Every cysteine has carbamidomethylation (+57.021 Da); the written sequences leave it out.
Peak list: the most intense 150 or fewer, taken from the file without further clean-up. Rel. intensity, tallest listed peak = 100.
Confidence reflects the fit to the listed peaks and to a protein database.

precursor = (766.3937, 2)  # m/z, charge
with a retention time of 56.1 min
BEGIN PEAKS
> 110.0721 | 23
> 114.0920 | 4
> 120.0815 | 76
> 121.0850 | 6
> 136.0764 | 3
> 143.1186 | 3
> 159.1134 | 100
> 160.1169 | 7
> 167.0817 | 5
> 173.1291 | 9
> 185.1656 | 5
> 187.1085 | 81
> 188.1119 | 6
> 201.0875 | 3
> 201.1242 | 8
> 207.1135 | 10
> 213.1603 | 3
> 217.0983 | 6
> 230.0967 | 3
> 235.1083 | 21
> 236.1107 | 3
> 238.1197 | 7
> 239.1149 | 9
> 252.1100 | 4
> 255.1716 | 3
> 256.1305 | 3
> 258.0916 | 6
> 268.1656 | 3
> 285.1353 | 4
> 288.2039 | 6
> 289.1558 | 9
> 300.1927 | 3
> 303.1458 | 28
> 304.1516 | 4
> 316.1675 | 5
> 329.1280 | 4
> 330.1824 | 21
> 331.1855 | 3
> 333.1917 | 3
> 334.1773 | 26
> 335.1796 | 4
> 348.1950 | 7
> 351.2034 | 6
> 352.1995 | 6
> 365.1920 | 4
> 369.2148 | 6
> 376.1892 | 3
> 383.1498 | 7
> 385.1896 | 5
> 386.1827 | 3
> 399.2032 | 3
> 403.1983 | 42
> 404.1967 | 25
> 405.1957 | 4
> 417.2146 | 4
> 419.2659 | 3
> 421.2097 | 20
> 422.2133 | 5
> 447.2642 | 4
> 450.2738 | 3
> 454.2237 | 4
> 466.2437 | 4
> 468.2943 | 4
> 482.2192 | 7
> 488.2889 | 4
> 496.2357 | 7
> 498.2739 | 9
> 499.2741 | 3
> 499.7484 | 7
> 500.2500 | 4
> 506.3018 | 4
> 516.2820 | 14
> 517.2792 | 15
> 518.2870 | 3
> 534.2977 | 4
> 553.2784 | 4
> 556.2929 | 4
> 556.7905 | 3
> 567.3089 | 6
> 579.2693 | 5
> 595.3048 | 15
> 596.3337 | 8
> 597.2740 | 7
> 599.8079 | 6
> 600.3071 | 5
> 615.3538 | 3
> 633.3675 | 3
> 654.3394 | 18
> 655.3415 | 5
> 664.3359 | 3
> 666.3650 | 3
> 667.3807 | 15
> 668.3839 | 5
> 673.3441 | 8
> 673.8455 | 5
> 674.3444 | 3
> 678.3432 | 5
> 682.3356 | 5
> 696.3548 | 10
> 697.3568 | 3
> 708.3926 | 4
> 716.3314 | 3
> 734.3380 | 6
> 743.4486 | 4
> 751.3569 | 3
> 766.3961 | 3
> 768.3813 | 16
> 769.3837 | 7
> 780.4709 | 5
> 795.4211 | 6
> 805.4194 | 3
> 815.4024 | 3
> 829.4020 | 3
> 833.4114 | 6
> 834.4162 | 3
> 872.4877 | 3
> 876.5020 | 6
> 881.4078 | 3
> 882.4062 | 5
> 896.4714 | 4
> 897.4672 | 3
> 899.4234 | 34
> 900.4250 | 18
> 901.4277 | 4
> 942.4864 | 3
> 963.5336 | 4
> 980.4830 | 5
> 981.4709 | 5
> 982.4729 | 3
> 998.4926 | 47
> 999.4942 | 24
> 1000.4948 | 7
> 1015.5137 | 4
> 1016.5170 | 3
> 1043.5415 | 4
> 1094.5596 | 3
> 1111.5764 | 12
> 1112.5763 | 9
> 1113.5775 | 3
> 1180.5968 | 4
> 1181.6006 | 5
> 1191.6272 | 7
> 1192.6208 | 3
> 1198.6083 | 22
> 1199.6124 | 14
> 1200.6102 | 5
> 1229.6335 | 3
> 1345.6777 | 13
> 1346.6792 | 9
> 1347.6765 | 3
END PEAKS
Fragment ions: 110.0721 H immonium, 120.0815 F immonium, 121.0850 F immonium isotope, 159.1134 a(2), 160.1169 a(2) isotope, 173.1291 int(SI-CO), 185.1656 int(IV-CO), 187.1085 b(2), 188.1119 b(2) isotope, 201.1242 int(SI), 207.1135 int(FS-CO), 213.1603 int(IV), 217.0983 int(FS-H2O), 235.1083 int(FS), 236.1107 int(FS) isotope, 239.1149 int(TH), 252.1100 int(NH), 285.1353 y(2)-H2O, 300.1927 int(SIV), 303.1458 y(2), 304.1516 y(2) isotope, 316.1675 b(3)-H2O, 330.1824 int(FSI-H2O), 331.1855 int(FSI-H2O) isotope, 334.1773 b(3), 335.1796 b(3) isotope, 348.1950 int(FSI), 352.1995 int(HLT), 365.1920 int(NHL), 383.1498 int(MNH), 386.1827 y(3)-H2O, 403.1983 b(4)-H2O, 404.1967 y(3), 421.2097 b(4), 422.2133 b(4) isotope, 447.2642 int(VFSI), 466.2437 int(NHLT), 482.2192 int(VMNH), 496.2357 int(MNHL), 499.7484 y(8)++, 500.2500 y(8)++ isotope, 506.3018 a(5), 516.2820 b(5)-H2O, 517.2792 y(4), 518.2870 y(4) isotope, 534.2977 b(5), 556.2929 y(9)++, 556.7905 y(9)++ isotope, 599.8079 y(10)++, 600.3071 y(10)++ isotope, 615.3538 b(6)-H2O, 633.3675 b(6), 654.3394 y(5), 655.3415 y(5) isotope, 664.3359 y(11)-H2O++, 673.3441 y(11)++, 673.8455 y(11)++ isotope, 674.3444 y(11)++ 2nd isotope, 751.3569 y(6)-NH3, 766.3961 precursor++, 768.3813 y(6), 769.3837 y(6) isotope, 881.4078 y(7)-H2O, 899.4234 y(7), 900.4250 y(7) isotope, 901.4277 y(7) 2nd isotope, 980.4830 y(8)-H2O, 981.4709 y(8)-NH3, 982.4729 y(8)-NH3 isotope, 998.4926 y(8), 999.4942 y(8) isotope, 1000.4948 y(8) 2nd isotope, 1015.5137 b(9), 1016.5170 b(9) isotope, 1094.5596 y(9)-NH3, 1111.5764 y(9), 1112.5763 y(9) isotope, 1113.5775 y(9) 2nd isotope, 1180.5968 y(10)-H2O, 1181.6006 y(10)-H2O isotope, 1198.6083 y(10), 1199.6124 y(10) isotope, 1200.6102 y(10) 2nd isotope, 1229.6335 b(11), 1345.6777 y(11), 1346.6792 y(11) isotope, 1347.6765 y(11) 2nd isotope
Possible peptides:
1) SVFSIVMNHLTHF	99%
Modified residues: none; Calculated mass: 1530.7653 Da; Error: +4.9 ppm; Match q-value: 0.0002; Precursor neutral mass: 1530.773 Da; Residues the ladder does not order: S1-V2, H12-F13

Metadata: Digested with trypsin. MS instrument: Q Exactive HF-X | fragmentation: HCD.